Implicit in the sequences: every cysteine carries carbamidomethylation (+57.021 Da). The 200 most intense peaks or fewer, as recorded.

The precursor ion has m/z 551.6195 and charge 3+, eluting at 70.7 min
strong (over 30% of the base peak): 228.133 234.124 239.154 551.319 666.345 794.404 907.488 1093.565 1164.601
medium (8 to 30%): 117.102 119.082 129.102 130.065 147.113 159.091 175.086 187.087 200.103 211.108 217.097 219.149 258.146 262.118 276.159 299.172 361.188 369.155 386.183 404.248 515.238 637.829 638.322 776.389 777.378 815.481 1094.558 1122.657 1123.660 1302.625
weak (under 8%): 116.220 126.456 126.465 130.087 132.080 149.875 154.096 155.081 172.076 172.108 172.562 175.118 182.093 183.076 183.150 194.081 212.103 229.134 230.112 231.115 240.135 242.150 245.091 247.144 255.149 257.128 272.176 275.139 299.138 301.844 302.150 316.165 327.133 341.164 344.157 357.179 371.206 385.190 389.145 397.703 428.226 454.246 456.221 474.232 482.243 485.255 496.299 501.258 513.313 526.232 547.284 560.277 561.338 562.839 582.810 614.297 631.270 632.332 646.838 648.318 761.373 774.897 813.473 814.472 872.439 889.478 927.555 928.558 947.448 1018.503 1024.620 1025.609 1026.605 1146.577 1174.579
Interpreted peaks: y1 (147.113) | y2 (276.159) | y3 (404.248) | y5 (666.345) | y6 (794.404) | y6^2+ (397.703) | y7 (907.488) | y7^2+ (454.246) | y8 (1093.565) | y8^2+ (547.284) | y9 (1164.601) | y9^2+ (582.810) | y10^2+ (646.838) | b2 (262.118) | b3 (361.188) | b5 (560.277) | y1-H2O (129.102) | y1-NH3 (130.087) | y2-H2O (258.146) | y6-H2O (776.389) | y6-NH3 (777.378) | y7-H2O (889.478) | y9-H2O (1146.577) | y10-H2O^2+ (637.829) | y10-NH3^2+ (638.322) | b2-NH3 (245.091) | b3-NH3 (344.157) | a2 (234.124) | internal QA-CO (172.108) | internal QA (200.103) | internal FV-CO (219.149) | internal VQ (228.133) | internal LQ (242.150) | internal FV (247.144) | internal VQA (299.172) | internal LQD (357.179) | internal AWL (371.206) | internal QAW (386.183) | internal WLQ (428.226) | imm(W) (159.091) | internal VQ iso1 (229.134)
Peptide candidates:
  NFVQAWLQDFKEK [secure]
Mods: none
Chemical formula: C78H113N19O21
Precursor mass error: +0.5 ppm
Matched intensity: 58%
Bond coverage: 10 of 12
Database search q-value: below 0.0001
Protein: Uncharacterized protein (SMACR_01511, A0A8S8ZJU7)
Location: 534-546
Species: Sordaria macrospora
Neutral mass: 1651.837 Da
Residues the ladder does not order: N1-F2, D9-F10

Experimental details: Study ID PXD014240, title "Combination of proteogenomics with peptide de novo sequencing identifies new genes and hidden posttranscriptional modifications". The analysed material came from Sordaria macrospora. Recorded for this sample: strain: R19027 (wild type); genotype: wild type; genome: PRJNA391581; material: mycelium; time: 7 days; medium: BMM liquid medium; method: trypsin digestion, pH 8. Proteins were cut into peptides with trypsin.